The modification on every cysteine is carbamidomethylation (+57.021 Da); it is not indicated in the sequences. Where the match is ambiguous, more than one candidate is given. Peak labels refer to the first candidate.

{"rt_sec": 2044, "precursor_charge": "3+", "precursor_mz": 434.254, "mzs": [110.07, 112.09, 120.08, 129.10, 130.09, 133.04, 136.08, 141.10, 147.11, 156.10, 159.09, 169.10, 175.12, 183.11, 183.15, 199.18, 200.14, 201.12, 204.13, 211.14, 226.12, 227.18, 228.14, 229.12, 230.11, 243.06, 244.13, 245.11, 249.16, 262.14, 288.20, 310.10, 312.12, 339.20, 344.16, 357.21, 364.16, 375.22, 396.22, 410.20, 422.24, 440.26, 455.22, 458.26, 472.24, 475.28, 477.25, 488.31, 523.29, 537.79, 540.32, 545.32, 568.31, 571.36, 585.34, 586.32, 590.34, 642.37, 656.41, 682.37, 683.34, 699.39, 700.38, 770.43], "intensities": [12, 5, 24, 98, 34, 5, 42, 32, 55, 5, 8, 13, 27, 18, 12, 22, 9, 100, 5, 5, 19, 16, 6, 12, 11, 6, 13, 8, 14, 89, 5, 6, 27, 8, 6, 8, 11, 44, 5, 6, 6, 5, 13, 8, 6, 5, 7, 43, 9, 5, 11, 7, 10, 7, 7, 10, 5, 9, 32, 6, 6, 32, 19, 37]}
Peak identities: 201.12 (a2), 129.10 (y1-H2O), 262.14 (y2), 147.11 (y1), 375.22 (y3), 488.31 (y4), 130.09 (y1-NH3), 244.13 (y2-H2O), 229.12 (b2), 586.32 (b5), 568.31 (b5-H2O), 357.21 (b3), 245.11 (y2-NH3), 458.26 (b4), 339.20 (b3-H2O), 344.16 (internal-TQN), 683.34 (b6-NH3)
Top hit: DLKTQNILLDK - high, 99%
Molecular formula: C57H101N15O19 | Theoretical neutral mass: 1299.7398 Da | Share of listed intensity explained: 48% | Backbone bonds with an ion: 8 of 10 | Precursor neutral mass: 1299.740 Da | Order not fixed by the main ion series: D1-L2, N6-I7

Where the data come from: Experimental condition: run type: standard. The technique used to fragment the peptides was HCD. Sample: chemically synthesised peptides.